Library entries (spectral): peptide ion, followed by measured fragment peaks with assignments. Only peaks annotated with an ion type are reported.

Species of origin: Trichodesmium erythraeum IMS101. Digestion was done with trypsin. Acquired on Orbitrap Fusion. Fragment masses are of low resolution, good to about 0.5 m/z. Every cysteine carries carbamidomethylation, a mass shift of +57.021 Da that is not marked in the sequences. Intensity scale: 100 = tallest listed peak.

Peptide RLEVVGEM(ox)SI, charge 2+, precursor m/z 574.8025
[
129.0 4% a(1)
132.1 10% y(1)
201.1 14% y(2)-H2O
219.1 21% y(2)
270.2 5% b(2)
348.2 11% y(3)-H2O
366.1 5% y(3)
371.2 4% a(3)
399.2 20% b(3)
400.2 4% b(3) isotope
470.3 11% a(4)
498.3 29% b(4)
499.2 9% b(4) isotope
569.3 28% a(5)
597.3 84% b(5)
654.4 31% b(6)
655.4 5% b(6) isotope
755.4 28% a(7)
766.4 5% b(7)-NH3
783.4 100% b(7)
930.4 23% b(8)
931.4 8% b(8) isotope
999.5 7% b(9)-H2O
1017.5 10% b(9)
]
Confidence in the match: very high

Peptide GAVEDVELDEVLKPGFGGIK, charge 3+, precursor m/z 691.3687
[
129.2 12% b(2) or y(1)-H2O
147.0 6% y(1)
228.1 15% b(3)
374.2 7% y(4)
521.3 5% y(5)
529.3 7% b(10)^2+
578.4 6% y(6)
630.3 5% y(12)^2+
657.4 12% y(7)-H2O
675.4 100% y(7)
676.4 49% y(7) isotope
687.3 12% y(13)^2+
751.9 12% y(14)^2+
786.4 4% y(8)-NH3
801.4 12% y(15)^2+
803.4 31% y(8)
858.9 10% y(16)^2+
916.5 29% y(9)
917.5 21% y(9) isotope
923.4 9% y(17)^2+
1015.6 13% y(10)
1144.6 10% y(11)
1145.6 9% y(11) isotope
1259.6 16% y(12)
1372.8 5% y(13)
]
Confidence in the match: very high

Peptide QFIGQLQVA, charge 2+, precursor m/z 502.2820
[
171.1 30% y(2)-H2O
189.1 44% y(2)
258.1 20% b(2)-H2O
276.1 36% b(2)
299.1 70% y(3)-H2O
371.2 20% b(3)-H2O
372.2 45% b(3)-NH3
389.2 40% b(3)
430.2 18% y(4)
446.2 51% b(4)
556.2 86% b(5)-H2O
574.3 100% b(5)
575.2 22% b(5) isotope
669.3 18% b(6)-H2O
815.4 15% b(7)
]
Confidence in the match: very high